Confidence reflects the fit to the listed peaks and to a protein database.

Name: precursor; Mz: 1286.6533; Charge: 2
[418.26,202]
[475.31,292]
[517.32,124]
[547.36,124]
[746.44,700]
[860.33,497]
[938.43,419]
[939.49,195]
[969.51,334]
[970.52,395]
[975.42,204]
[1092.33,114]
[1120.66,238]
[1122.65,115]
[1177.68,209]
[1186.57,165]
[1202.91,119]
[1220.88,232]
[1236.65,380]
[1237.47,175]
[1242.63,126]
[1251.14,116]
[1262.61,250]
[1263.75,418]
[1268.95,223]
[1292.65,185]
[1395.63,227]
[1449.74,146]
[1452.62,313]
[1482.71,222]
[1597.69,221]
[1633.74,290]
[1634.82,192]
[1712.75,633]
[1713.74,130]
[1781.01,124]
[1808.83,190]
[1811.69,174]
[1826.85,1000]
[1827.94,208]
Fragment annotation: 1826.85 (y18), 746.44 (b4), 1712.75 (y17), 860.33 (b5), 938.43 (y9), 1452.62 (y15), 475.31 (y5), 1262.61 (y13-H2O), 1120.66 (b7), 1395.63 (y14), 1597.69 (y16-H2O), 1177.68 (b8), 1827.94 (y18 13C), 418.26 (y4 or b1), 1808.83 (y18-H2O), 1292.65 (b9), 1713.74 (y17 13C), 517.32 (b2), 1122.65 (y11)
Candidate sequences:
* (+304.21)-IVNDNPYGN(+0.98)GTAIFTTNGATAR, 45%
* (+304.21)-IVNDNPYGNGTAIFTTN(+0.98)GATAR, 45%
The site of the modification is ambiguous.
Organism: Mus musculus

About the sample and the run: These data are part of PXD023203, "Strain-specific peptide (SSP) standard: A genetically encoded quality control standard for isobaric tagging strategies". organism=Mus musculus. Sample conditions: material: liver; mixed channels: liver from 8 mouse strains (129S1/SvImJ, A/J, C57BL/6J, CAST/EiJ, NOD/ShiLtJ, NZO/HlLtJ, PWK/PhJ, WSB/EiJ). The enzyme used for digestion was trypsin. Fragmentation: CID; instrument: Orbitrap Eclipse. Fragments were measured at unit resolution, so match them within 0.5 m/z.